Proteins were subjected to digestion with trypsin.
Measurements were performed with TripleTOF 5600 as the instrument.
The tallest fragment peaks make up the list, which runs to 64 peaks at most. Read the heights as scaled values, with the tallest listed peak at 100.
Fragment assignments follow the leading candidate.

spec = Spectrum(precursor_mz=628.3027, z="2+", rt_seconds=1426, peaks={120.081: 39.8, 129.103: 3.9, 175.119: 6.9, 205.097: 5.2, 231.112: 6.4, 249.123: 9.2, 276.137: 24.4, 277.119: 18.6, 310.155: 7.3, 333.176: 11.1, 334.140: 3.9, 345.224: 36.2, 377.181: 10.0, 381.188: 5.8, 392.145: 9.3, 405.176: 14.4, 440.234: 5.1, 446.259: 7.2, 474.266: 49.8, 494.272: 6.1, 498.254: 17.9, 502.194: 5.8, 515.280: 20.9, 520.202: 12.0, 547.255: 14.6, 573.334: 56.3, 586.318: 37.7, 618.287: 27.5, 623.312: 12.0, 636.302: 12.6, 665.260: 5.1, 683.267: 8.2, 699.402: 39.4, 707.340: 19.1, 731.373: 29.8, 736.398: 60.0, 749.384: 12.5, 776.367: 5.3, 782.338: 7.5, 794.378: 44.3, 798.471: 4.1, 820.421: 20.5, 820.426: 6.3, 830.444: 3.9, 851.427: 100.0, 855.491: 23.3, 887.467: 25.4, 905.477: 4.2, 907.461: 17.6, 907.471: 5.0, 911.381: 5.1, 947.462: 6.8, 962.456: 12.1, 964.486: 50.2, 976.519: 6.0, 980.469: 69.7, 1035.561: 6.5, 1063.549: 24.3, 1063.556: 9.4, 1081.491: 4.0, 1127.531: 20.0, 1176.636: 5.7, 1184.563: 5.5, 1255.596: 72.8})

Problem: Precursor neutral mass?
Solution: 1254.591 Da, the result of (m/z minus 1.00728) times 2.

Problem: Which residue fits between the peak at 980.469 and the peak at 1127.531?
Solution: The observed gap, 147.062, agrees with the residue mass of phenylalanine (F), 147.068.

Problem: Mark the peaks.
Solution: 175.119 = y1 | 345.224 = y3 | 474.266 = y4 | 573.334 = y5 | 736.398 = y6 | 851.427 = y7 | 980.469 = y8 | 1127.531 = y9 | 1184.563 = y10 | 276.137 = b3 | 405.176 = b4 | 520.202 = b5 | 683.267 = b6 | 782.338 = b7 | 911.381 = b8 | 1081.491 = b10 | 962.456 = y8-H2O | 502.194 = b5-H2O | 665.260 = b6-H2O | 377.181 = a4 | 1255.596 = p | 205.097 = GF internal | 249.123 = FE-CO internal | 277.119 = FE internal | 334.140 = GFE internal | 392.145 = FED internal | 120.081 = imm(F)

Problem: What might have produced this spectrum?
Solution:
  AGFEDYVEGLR (0.99)

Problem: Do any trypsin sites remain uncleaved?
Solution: No.

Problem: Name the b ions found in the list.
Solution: b3, b4, b5, b6, b7, b8 and b10.

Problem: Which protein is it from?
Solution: Myosin, light chain 1, alkali; skeletal, fast (myl1, A0A8C4DMM2), residues 125 to 135.

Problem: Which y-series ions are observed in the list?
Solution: y1, y3, y4, y5, y6, y7, y8, y9 and y10.